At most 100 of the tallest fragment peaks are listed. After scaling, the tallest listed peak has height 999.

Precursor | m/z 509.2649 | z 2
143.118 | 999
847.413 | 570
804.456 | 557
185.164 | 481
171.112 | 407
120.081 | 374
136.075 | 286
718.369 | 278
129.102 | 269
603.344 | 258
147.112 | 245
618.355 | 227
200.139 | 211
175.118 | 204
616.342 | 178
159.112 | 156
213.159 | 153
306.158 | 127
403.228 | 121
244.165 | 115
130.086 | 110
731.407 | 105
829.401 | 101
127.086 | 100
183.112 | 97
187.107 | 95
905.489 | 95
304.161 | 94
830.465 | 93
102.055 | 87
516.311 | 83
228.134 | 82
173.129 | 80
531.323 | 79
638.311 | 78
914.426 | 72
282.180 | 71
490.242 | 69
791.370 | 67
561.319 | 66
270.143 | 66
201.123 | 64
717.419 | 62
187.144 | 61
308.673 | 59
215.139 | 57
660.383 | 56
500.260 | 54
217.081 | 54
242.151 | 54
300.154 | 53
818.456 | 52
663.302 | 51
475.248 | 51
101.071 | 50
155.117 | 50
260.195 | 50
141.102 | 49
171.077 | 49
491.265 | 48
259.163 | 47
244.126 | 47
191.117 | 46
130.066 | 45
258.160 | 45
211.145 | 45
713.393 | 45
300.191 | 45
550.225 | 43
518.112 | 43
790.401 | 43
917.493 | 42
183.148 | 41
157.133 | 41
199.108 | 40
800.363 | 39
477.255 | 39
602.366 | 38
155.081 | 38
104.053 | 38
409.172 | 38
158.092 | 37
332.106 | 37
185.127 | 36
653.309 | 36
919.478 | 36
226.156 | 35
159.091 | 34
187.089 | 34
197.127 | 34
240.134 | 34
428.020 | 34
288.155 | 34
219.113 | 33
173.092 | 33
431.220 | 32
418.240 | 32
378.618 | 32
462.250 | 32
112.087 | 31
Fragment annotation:
143.12: a2
847.41: y7
171.11: b2
718.37: y6
603.34: y5
175.12: y1
403.23: y3
829.40: y7-H2O
304.16: y2
102.06: imm. E
516.31: y4
282.18: int. SLV-H2O
500.26: prec-H2O^2
300.15: b3
300.19: int. SLV
158.09: y1-NH3
332.11: int. EDS
112.09: imm. R-NH3
Peptide: GIEDSLVER
Confidence: 99%
Molecular formula: C42H72N12O17
Mass error: +1.4 ppm
Species: Marchantia polymorpha

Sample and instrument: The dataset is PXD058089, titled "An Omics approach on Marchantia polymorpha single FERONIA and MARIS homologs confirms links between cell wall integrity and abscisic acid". Source organism: Marchantia polymorpha. The peptides result from digestion with trypsin. Instrument: Q Exactive Plus, HCD.